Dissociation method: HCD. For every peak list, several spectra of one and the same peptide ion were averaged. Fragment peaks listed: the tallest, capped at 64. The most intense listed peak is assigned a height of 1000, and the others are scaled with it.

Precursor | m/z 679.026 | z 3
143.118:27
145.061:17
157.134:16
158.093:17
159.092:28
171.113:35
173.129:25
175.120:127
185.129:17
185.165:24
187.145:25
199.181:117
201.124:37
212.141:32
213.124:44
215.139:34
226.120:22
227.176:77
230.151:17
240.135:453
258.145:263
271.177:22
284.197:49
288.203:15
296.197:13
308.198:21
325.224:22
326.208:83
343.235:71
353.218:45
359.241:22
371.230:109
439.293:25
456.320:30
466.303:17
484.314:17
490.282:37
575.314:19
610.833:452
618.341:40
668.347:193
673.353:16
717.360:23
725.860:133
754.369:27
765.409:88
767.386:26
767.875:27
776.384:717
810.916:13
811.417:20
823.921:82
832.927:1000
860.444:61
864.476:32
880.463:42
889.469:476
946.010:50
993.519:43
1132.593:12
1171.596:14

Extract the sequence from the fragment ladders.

Neutral mass 2034.056 Da (precursor m/z 679.026, 3+).

y-ion series, C-terminus onward, starting at 19.018 (water plus a proton):
y1 175.120: +156.102 = R
y2 288.203: +113.083 = L/I
y3 359.241: +71.038 = A
y4 490.282: +131.041 = M
y5 618.341: +128.059 = Q
y6 765.409: +147.068 = F
y7 864.476: +99.067 = V
y8 993.519: +129.043 = E
From the final y ion to the whole peptide (MH+): 1041.54 = unidentified residues

From the N-terminus, the b series, with one proton (1.007) as its origin:
b2 145.061: +144.054 = a mass that would fit G + S
b3 258.145: +113.084 = L/I
b4 371.230: +113.085 = L/I
b5 484.314: +113.084 = L/I
b ion 1171.596: +687.282 = unidentified residues

Between the cleavages of b 484.314 and y 993.519, by the precursor mass: 558.24 = unidentified residues

Sequence with mass gaps: [144.054 Da]LLL[558.24 Da]EVFQMALR. L = Leu or Ile.

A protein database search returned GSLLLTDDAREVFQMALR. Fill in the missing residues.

GS weighs 144.053, for the gap of 144.054.
TDDAR weighs 558.240, for the gap of 558.24.
Calculated mass 2034.057 Da; observed 2034.056 Da.

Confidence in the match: firm, 99%
Fragment annotation: 145.061 is b2 | 157.134 is int. AL-CO | 158.093 is y1-NH3 | 173.129 is int. SL-CO | 175.120 is y1 | 185.129 is int. AL | 187.145 is int. LT-CO | 199.181 is int. LL-CO | 201.124 is int. SL | 215.139 is int. LT | 227.176 is int. LL | 230.151 is a3 | 240.135 is b3-H2O | 258.145 is b3 | 271.177 is y2-NH3 | 288.203 is y2 | 343.235 is a4 | 353.218 is b4-H2O | 359.241 is y3 | 371.230 is b4 | 456.320 is a5 | 466.303 is b5-H2O | 484.314 is b5 | 490.282 is y4 | 575.314 is y9^2 | 610.833 is y10^2 | 618.341 is y5 | 668.347 is y11^2 | 673.353 is precursor-NH3^3 | 725.860 is y12^2 | 765.409 is y6 | 767.386 is y13-H2O^2 | 767.875 is y13-NH3^2 | 776.384 is y13^2 | 823.921 is y14-H2O^2 | 832.927 is y14^2 | 864.476 is y7 | 880.463 is y15-H2O^2 | 889.469 is y15^2 | 946.010 is y16^2 | 993.519 is y8 | 1132.593 is y9-NH3 | 1171.596 is b11